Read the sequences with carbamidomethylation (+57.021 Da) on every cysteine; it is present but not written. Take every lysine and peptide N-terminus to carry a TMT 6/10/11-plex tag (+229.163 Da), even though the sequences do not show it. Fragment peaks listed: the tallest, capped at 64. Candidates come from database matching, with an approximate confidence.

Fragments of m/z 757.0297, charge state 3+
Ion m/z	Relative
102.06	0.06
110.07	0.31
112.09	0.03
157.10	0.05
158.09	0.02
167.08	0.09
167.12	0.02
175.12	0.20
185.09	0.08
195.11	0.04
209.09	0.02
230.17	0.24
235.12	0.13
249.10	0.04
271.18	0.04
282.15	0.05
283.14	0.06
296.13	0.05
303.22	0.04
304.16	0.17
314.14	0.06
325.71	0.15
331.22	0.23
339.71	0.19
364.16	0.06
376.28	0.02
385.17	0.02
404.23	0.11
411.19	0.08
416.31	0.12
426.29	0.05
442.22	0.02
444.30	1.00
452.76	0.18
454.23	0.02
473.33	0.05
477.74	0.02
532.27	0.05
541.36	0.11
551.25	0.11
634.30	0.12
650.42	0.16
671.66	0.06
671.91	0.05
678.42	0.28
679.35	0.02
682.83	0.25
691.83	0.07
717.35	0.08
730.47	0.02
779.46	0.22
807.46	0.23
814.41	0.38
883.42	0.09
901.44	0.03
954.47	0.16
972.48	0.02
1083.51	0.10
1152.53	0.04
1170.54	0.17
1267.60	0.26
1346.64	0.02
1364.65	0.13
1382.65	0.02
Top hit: TLPHEPPSEAS[Phospho]PGQVEER
Confidence in the match: 98%
Close rivals: none
PTMs: phosphorylation on S11
Cleavages seen: 11 of 17
Precursor neutral mass: 2268.067 Da
Stretches of unproven order: P7-S11, G13-Q14, V15-E16
Marked peaks:
102.06	imm(E)
110.07	imm(H)
112.09	imm(R-17)
157.10	int(PS-28)
158.09	y_1-17
167.08	int(PS-18)
167.12	int(PP-28)
175.12	y_1
185.09	int(PS)
195.11	int(PP)
230.17	cleaved tag
235.12	int(PH)
282.15	int(PPS)
283.14	int(PGQ)
296.13	int(PSE-18)
303.22	a_1
304.16	y_2
314.14	int(PSE)
331.22	b_1
339.71	b_4^2
364.16	int(PHE)
385.17	int(PSEA)
404.23	b_5^2
411.19	int(EPPS)
416.31	a_2
426.29	b_2-18
442.22	y_8-98^2
444.30	b_2
452.76	b_6^2
477.74	y_9-98^2
532.27	y_4
541.36	b_3
634.30	y_12-98^2
650.42	a_4
678.42	b_4
679.35	b_11-98^2
682.83	y_13-98^2
717.35	y_6
779.46	a_5
807.46	b_5
814.41	y_7
883.42	y_8-98
954.47	y_9-98
1083.51	y_10-98
1170.54	y_11-98
1267.60	y_12-98
1364.65	y_13-98

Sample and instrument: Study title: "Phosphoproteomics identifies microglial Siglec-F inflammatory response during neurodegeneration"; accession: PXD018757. The sample originates from Mus musculus. Sample details: method: TMT labelled, phosphopeptide enrichment, LC-MS/MS. Peptides were produced with trypsin as the protease. Fragmentation technique: HCD.